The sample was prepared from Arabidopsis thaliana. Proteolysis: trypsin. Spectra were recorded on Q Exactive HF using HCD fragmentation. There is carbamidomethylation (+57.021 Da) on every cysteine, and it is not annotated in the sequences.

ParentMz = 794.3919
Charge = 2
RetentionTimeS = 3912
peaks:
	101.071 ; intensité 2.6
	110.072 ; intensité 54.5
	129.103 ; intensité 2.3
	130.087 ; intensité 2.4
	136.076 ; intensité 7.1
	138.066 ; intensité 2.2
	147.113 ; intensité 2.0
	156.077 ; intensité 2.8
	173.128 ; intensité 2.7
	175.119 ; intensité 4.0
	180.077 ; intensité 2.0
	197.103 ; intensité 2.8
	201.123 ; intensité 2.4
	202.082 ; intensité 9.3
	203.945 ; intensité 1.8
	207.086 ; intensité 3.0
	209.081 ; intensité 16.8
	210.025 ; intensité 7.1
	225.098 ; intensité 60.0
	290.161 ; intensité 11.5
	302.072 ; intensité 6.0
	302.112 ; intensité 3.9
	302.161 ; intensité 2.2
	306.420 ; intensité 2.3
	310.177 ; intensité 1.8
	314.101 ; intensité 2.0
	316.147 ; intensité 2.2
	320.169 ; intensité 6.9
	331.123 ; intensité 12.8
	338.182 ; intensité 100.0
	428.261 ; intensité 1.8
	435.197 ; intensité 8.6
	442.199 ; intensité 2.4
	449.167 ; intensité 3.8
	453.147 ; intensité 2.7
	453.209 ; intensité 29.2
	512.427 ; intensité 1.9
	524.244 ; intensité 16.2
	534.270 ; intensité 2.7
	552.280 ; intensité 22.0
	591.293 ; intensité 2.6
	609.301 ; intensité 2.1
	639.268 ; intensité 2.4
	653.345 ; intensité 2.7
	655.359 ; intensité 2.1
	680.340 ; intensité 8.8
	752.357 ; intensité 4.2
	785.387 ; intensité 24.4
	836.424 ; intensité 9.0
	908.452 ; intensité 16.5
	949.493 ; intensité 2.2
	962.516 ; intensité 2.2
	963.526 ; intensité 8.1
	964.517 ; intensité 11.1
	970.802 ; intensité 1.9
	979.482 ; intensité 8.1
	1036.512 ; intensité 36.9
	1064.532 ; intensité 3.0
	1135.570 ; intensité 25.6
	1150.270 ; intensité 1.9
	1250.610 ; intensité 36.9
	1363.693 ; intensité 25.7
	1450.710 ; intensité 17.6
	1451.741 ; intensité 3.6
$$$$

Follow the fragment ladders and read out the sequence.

For the precursor at m/z 794.3919 in charge state 2+, the neutral mass is 1586.769 Da.

Reading the y ions from the C-terminus, with water plus a proton (19.018) as the start:
y1 175.119: +156.101 = R
y 524.244: +349.125 = tentatively W + Y, order unknown
y 639.268: +115.024 = D
y 752.357: +113.089 = L/I
y 908.452: +156.095 = tentatively R, or G + V, order unknown
y 979.482: +71.030 = A
y 1036.512: +57.030 = G
y 1363.693: +327.181 = a gap, not read here
y 1450.710: +87.017 = S
MH+ exceeds the last y ion by 137.07, corresponding to H

b ladder from the N-terminus, baseline proton = 1.007:
b2 225.098: +224.091 = tentatively H + S, order unknown
b3 338.182: +113.084 = L/I
b4 453.209: +115.027 = D
b5 552.280: +99.071 = V
b6 609.301: +57.021 = G
b7 680.340: +71.039 = A
b 836.424: +156.084 = tentatively R, or G + V, order unknown
b 949.493: +113.069 = L/I
b 1064.532: +115.039 = D
b 1135.570: +71.038 = A
b 1250.610: +115.040 = D
Gap from the last b ion to MH+ - H2O: 319.16 = tentatively R + Y, order unknown

From b 1250.610, y 175.119 and the neutral mass: 163.05 = Y

From these steps alone: HSLDVGA[156.084]LDADYR. Each L may be isoleucine.

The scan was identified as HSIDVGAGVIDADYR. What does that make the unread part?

156.084 Da is GV, whose residues add up to 156.090.
The peptide's calculated mass is 1586.769 Da.

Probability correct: 99%
Explained peaks: 110.072 imm(H), 136.076 imm(Y), 173.128 int(SI-CO), 175.119 y1+, 197.103 a2+, 201.123 int(SI), 207.086 b2-H2O+, 225.098 b2+, 320.169 b3-H2O+, 338.182 b3+, 435.197 b4-H2O+, 453.209 b4+, 524.244 y4+, 534.270 b5-H2O+, 552.280 b5+, 591.293 b6-H2O+, 609.301 b6+, 639.268 y5+, 680.340 b7+, 752.357 y6+, 785.387 parent-H2O++, 836.424 b9+, 908.452 y8+, 949.493 b10+, 979.482 y9+, 1036.512 y10+, 1064.532 b11+, 1135.570 b12+, 1250.610 b13+, 1363.693 y13+, 1450.710 y14+